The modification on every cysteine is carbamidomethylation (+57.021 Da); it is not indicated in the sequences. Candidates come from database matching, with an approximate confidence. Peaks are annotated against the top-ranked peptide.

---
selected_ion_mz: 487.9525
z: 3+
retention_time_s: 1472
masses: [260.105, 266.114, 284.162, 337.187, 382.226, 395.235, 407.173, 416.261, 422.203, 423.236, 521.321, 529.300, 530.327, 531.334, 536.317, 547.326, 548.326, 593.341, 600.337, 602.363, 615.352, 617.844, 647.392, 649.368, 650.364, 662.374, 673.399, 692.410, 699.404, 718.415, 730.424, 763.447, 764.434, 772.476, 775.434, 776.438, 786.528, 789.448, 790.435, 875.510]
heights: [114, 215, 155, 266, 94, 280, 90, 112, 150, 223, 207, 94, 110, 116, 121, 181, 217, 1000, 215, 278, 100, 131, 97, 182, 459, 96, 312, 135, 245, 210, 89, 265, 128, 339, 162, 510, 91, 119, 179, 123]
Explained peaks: 521.321 -> y4; 650.364 -> y5; 763.447 -> y6; 382.226 -> y6^2; 617.844 -> y11^2; 529.300 -> b5; 600.337 -> b6; 699.404 -> b7; 649.368 -> b12-H2O^2
Putative peptide: KVTAEAVIEAFRK
Reliability: secure
Formula: C66H112N18O19; Share of listed intensity explained: 23%; Bond coverage: 6 of 12; Protein match: Glyceraldehyde-3-phosphate dehydrogenase (gapA, Q1D8J1); Residues: 252-264; Stretches of unproven order: K1-V2, T3-E5, A10-K13

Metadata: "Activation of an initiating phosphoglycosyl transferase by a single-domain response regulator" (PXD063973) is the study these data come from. Species of origin: Myxococcus xanthus DK 1622. The sample: strain: DK1622 background; material: cells. Digestion of the proteins employed trypsin. Fragmentation by HCD; spectra measured on Orbitrap Exploris 480.